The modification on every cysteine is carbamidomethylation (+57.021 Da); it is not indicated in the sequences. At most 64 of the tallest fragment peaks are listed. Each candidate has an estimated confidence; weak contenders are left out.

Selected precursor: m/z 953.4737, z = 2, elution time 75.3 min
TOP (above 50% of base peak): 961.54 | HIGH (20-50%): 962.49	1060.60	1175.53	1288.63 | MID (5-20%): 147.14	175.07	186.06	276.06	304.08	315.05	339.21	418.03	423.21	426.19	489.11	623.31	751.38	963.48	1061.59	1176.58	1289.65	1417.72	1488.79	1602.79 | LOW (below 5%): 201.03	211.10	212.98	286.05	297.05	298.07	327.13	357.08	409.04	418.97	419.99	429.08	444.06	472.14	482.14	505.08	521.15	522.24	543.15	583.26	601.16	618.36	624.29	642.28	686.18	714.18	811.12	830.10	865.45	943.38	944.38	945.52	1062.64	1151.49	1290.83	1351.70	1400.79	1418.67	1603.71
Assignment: [Carbamyl]-MENAELDVPIQSIFTR
Match probability: 75%
Annotation: a1 = 147.14; a2 or y2 = 276.06; b2-H2O = 286.05; b2 = 304.08; b3 = 418.03; b3 13C = 418.97; y3 = 423.21; b4-NH3 = 472.14; b4 = 489.11; b5-NH3 = 601.16; y5 = 623.31; y5 13C = 624.29; b6-NH3 = 714.18; y6 = 751.38; y8 = 961.54; y8 13C = 962.49; y9 = 1060.60; y9 13C = 1061.59; y10 = 1175.53; y10 13C = 1176.58; y11 = 1288.63; y11 13C = 1289.65; y12-NH3 = 1400.79; y12 = 1417.72; y12 13C = 1418.67; y13 = 1488.79; y14 = 1602.79; y14 13C = 1603.71

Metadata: Protease for the digest: trypsin. Fragmentation by HCD. Fragment m/z values are accurate only to about 0.5.